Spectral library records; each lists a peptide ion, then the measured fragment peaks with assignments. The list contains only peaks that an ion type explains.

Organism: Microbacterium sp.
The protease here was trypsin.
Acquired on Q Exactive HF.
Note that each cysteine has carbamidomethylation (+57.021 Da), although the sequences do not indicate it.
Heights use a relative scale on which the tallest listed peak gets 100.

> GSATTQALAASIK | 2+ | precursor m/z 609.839
84.045	9	immonium Q-NH3
84.081	11	immonium K-NH3
86.097	24	immonium L/I
101.071	13	immonium Q
117.066	22	a2
129.103	23	y1-H2O
130.086	27	y1-NH3
145.061	35	b2
145.098	21	internal AT-CO
147.113	58	y1
155.082	11	internal AT-H2O
173.092	22	internal AT
175.108	13	internal TT-CO
185.092	23	internal TT-H2O
198.088	90	b3-H2O
203.102	14	internal TT
212.103	14	internal TQ-H2O
216.098	19	b3
230.114	26	internal TQ
260.197	21	y2
299.135	30	b4-H2O
301.150	10	internal TQA
317.146	23	b4
347.229	39	y3
400.182	21	b5-H2O
418.265	42	y4
489.303	58	y5
602.388	52	y6
673.425	100	y7
784.455	31	y8-NH3
801.484	67	y8
902.531	80	y9
1003.578	34	y10
ID confidence: 0.99

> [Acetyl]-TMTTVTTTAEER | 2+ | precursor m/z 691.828
104.053	78	immonium M
144.065	5	b1
173.129	6	internal TV-CO
175.119	24	y1
201.122	5	internal TV
257.096	47	b2-H2O
275.108	10	b2
304.161	20	y2
358.143	25	b3-H2O
376.154	7	b3
433.204	6	y3
459.190	44	b4-H2O
504.242	7	y4
558.256	7	b5-H2O
605.291	16	y5
706.337	27	y6
807.383	100	y7
906.452	52	y8
1007.500	36	y9
1108.542	14	y10
ID confidence: 0.99